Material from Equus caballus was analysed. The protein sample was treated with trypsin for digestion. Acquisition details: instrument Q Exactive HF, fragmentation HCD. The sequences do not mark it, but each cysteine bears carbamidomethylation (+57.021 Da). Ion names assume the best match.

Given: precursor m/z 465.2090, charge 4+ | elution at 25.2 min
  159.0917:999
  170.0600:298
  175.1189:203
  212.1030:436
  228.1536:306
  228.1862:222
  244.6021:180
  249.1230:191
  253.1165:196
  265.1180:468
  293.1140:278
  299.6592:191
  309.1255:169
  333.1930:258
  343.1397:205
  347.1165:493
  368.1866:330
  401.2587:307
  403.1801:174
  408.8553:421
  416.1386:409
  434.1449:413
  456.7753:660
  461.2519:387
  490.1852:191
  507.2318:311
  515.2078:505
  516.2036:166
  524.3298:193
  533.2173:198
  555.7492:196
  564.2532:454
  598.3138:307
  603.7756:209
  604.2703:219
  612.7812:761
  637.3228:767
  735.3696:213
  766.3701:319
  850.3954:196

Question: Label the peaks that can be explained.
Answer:
- 333.1930: y2 +WK
- 461.2519: y4 +GA
- 598.3138: y5 +H
- 299.6592: y5++
- 735.3696: y6 +H
- 368.1866: y6++
- 850.3954: y7 +D
- 507.2318: y8++ +Y
- 564.2532: y9++ +N
- 612.7812: y10++ +P
- 408.8553: y10+++
- 347.1165: b2 +WC
- 434.1449: b3 +S
- 533.2173: b4 +V
- 555.7492: y9-NH3++
- 603.7756: y10-H2O++
- 604.2703: y10-NH3++
- 416.1386: b3-H2O
- 515.2078: b4-H2O
- 212.1030: int(PN)
- 403.1801: int(HHGA)
- 159.0917: imm W

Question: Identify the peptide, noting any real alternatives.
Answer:
* WCSVTPNYDHHGAWK, probability 0.99

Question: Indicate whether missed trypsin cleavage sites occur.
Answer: Count: 0.

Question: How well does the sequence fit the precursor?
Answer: The mass error is +0.9 ppm, as the calculated m/z is 465.2086.

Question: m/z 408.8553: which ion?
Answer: mz=408.8553; ion=y10+++; description=the last 10 residues (PNYDHHGAWK), charge 3+

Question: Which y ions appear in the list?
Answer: y2, y4, y5, y6, y7, y8, y9 and y10.